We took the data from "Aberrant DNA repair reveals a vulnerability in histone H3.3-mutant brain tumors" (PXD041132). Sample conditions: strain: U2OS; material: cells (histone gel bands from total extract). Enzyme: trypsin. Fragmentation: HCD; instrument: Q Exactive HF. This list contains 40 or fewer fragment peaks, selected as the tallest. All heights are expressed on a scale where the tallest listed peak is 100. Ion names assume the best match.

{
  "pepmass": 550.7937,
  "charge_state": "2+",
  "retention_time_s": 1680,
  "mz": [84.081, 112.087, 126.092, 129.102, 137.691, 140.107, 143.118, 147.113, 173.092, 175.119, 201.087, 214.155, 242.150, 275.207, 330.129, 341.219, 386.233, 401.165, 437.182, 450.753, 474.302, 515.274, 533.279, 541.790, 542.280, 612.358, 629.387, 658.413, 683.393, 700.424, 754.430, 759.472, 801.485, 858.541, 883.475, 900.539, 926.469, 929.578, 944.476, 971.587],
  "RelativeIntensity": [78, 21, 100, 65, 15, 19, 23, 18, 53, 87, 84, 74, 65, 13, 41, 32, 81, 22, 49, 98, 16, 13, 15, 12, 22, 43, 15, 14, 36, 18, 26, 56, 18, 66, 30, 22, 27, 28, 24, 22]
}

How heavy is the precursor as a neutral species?
Subtract 1.00728 from the m/z and multiply the result by 2: 1099.573 Da.

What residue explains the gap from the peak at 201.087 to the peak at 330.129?
Subtraction gives 129.042, which matches the residue mass of glutamate (E) (129.043).

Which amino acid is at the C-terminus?
Arginine, R.

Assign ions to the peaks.
175.119 is y1 +R; 629.387 is y5; 700.424 is y6 +A; 386.233 is y7^2 +A; 450.753 is y8^2 +E; 515.274 is y9^2 +E; 201.087 is b2 +AE; 330.129 is b3 +E; 401.165 is b4 +A; 926.469 is b9; 612.358 is y5-NH3; 683.393 is y6-NH3; 754.430 is y7-NH3; 883.475 is y8-NH3; 173.092 is a2; 541.790 is p-H2O^2; 542.280 is p-NH3^2; 214.155 is QL-CO internal; 242.150 is QL internal; 112.087 is R-NH3 immonium

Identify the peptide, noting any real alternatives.
* AEEAAGQLRR - 0.99